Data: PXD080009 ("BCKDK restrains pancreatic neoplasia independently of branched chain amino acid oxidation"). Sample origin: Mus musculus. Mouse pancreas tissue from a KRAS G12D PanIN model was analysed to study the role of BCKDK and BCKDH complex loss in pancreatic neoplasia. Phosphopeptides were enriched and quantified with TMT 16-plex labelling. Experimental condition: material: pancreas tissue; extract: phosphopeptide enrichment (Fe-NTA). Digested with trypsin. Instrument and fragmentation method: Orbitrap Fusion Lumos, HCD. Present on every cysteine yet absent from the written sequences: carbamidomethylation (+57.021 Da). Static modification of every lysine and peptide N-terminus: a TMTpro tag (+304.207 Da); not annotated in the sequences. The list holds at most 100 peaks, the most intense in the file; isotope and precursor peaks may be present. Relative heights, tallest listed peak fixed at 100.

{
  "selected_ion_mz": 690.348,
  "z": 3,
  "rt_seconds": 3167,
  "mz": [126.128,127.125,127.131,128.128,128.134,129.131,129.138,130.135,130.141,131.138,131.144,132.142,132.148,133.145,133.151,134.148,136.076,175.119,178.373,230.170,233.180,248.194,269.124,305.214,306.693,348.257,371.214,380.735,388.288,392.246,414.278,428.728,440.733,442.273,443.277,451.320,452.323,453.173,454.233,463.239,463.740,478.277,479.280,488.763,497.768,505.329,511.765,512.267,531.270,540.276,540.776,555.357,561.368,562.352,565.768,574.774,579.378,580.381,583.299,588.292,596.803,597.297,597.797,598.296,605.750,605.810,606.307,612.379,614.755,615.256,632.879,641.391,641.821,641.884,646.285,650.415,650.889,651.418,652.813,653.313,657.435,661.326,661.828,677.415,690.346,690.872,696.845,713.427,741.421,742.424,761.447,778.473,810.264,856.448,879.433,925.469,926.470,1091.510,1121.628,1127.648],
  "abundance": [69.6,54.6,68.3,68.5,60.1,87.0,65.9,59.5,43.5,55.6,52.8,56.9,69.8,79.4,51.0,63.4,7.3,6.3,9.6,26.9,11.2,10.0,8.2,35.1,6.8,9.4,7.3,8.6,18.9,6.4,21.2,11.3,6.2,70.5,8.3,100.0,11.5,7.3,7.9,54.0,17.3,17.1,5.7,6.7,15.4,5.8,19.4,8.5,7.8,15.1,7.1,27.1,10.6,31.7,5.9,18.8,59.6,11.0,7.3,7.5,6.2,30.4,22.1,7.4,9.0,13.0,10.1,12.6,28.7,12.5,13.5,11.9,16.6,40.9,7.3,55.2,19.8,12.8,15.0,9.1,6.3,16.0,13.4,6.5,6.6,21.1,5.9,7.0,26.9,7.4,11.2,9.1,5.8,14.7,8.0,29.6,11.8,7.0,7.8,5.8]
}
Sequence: HLGEDS[+79.9663]PGNQAQK, probability 0.99
Calculated monoisotopic mass: 2068.0236 Da; Taxon: Mus musculus; Measured neutral mass: 2068.022 Da; Stretches of unproven order: S6-N9
Fragment annotation:
* 451.320 = y1
* 579.378 = y2
* 650.415 = y3
* 778.473 = y4
* 442.273 = b1
* 555.357 = b2
* 612.379 = b3
* 306.693 = b3++
* 741.421 = b4
* 371.214 = b4++
* 856.448 = b5
* 428.728 = b5++
* 646.285 = b9++
* 561.368 = y2-H2O
* 562.352 = y2-NH3
* 761.447 = y4-NH3
* 925.469 = b6-H3PO4
* 463.239 = b6-H3PO4++
* 511.765 = b7-H3PO4++
* 540.276 = b8-H3PO4++
* 597.297 = b9-H3PO4++
* 661.326 = b10-H3PO4++
* 696.845 = b11-H3PO4++
* 414.278 = a1
* 713.427 = a4
* 690.346 = precursor+++
* 269.124 = internal PGN
* 305.214 = cleaved tag
* 126.128 = reporter
* 127.125 = reporter
* 127.131 = reporter
* 128.128 = reporter
* 128.134 = reporter
* 129.131 = reporter
* 129.138 = reporter
* 130.135 = reporter
* 130.141 = reporter
* 131.138 = reporter
* 131.144 = reporter
* 132.142 = reporter
* 132.148 = reporter
* 133.145 = reporter
* 133.151 = reporter
* 134.148 = reporter
* 443.277 = b1 M+1
* 452.323 = y1 M+1
* 463.740 = b6-H3PO4++ M+1
* 512.267 = b7-H3PO4++ M+1
* 540.776 = b8-H3PO4++ M+1
* 580.381 = y2 M+1
* 597.797 = b9-H3PO4++ M+1
* 598.296 = b9-H3PO4++ M+2
* 651.418 = y3 M+1
* 661.828 = b10-H3PO4++ M+1
* 742.424 = b4 M+1
* 926.470 = b6-H3PO4 M+1